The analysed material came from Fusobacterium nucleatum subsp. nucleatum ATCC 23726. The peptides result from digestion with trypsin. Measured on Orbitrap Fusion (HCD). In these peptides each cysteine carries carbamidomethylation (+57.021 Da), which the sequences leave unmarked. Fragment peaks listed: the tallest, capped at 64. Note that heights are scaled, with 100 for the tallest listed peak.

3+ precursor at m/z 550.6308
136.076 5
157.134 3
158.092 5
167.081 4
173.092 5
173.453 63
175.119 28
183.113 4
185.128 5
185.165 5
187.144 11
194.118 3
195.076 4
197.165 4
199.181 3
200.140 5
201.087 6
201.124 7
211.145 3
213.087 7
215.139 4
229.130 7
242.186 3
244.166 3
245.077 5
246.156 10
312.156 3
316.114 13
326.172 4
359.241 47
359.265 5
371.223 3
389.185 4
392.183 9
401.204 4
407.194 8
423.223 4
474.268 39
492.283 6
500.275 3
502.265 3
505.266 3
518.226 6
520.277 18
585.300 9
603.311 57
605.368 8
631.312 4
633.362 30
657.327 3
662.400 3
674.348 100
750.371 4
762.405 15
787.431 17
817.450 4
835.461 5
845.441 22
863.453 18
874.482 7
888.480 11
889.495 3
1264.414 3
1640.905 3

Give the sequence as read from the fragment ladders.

Precursor (3+) at m/z 550.6308: neutral mass 1648.871 Da.

From a start of water plus a proton (19.018), the y ions read from the C-terminal end:
y1 175.119: +156.101 = R
y2 246.156: +71.037 = A
y3 359.241: +113.085 = L/I
y4 474.268: +115.027 = D
y5 603.311: +129.043 = E
y6 674.348: +71.037 = A
y7 787.431: +113.083 = L/I
y8 888.480: +101.049 = T
From the final y ion to the full peptide (MH+): 761.40 = an open gap

The b ladder begins at 1.007 (a proton) and is read from the N-terminus:
b 407.194: +406.187 = an open gap
b 520.277: +113.083 = L/I
b 633.362: +113.085 = L/I
b 762.405: +129.043 = E
b 863.453: +101.048 = T

That gives <gap 406.187>LLETLAEDLAR; these steps do not settle the rest. Mass does not tell L from I, so L stands for either.

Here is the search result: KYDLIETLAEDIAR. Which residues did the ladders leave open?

- KYD: calculated 406.185, observed 406.187
Whole peptide: calculated 1648.867 Da, measured 1648.871.

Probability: 99%
Peaks accounted for:
136.076: imm. Y
157.134: internal LA-CO
158.092: y1-NH3
173.092: internal AE-CO
175.119: y1
185.128: internal LA
187.144: internal TL-CO
201.087: internal AE
215.139: internal TL
229.130: y2-NH3
245.077: internal ED
246.156: y2
316.114: internal AED
359.241: y3
389.185: b3-H2O
392.183: internal YDL
407.194: b3
423.223: b7-H2O++
474.268: y4
492.283: a4
502.265: b4-H2O
505.266: internal YDLI
520.277: b4
585.300: y5-H2O
603.311: y5
605.368: a5
633.362: b5
657.327: y6-NH3
674.348: y6
762.405: b6
787.431: y7
835.461: a7
845.441: b7-H2O
863.453: b7
888.480: y8